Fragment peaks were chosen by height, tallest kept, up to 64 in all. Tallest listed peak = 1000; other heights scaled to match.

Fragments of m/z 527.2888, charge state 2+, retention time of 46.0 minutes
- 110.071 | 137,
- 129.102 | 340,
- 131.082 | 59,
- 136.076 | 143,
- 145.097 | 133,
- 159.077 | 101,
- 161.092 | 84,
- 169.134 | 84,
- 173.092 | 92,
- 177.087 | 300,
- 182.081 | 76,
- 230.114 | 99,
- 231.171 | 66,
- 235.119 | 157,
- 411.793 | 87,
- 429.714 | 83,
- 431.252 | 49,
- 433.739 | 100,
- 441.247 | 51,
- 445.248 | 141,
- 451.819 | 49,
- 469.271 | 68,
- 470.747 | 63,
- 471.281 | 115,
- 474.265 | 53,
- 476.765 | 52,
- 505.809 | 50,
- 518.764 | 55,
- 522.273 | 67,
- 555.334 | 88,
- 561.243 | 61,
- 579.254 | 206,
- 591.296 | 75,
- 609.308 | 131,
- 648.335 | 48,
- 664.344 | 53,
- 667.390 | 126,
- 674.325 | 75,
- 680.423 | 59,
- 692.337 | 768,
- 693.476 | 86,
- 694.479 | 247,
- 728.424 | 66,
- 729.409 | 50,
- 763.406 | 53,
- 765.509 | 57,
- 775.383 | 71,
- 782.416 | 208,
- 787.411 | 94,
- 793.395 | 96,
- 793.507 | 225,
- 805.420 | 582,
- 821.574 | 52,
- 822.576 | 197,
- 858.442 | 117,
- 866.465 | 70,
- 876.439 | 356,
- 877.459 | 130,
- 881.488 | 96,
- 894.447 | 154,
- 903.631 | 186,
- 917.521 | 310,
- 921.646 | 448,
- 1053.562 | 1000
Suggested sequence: TAVDHIREI, 90%
Matched intensity: 9% | Bonds covered: 4 of 8 | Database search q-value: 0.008 | Precursor neutral mass: 1052.563 Da | Order not shown by the fragments: H5-I9
Identified fragments:
  782.416 y6
  110.071 immonium H
  145.097 a2
  667.390 y5
  881.488 y7
  173.092 b2
  476.765 y8(2+)
  441.247 y7(2+)

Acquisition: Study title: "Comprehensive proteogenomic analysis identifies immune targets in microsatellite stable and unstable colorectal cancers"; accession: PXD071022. The biological material was derived from Homo sapiens. Sample details: material: primary tumor tissue (colon); clinical group: colorectal adenocarcinoma; extract: HLA class I peptides (W6/32 immunoprecipitation). Undigested sample; no protease applied. The experiment used Orbitrap Ascend as its mass spectrometer.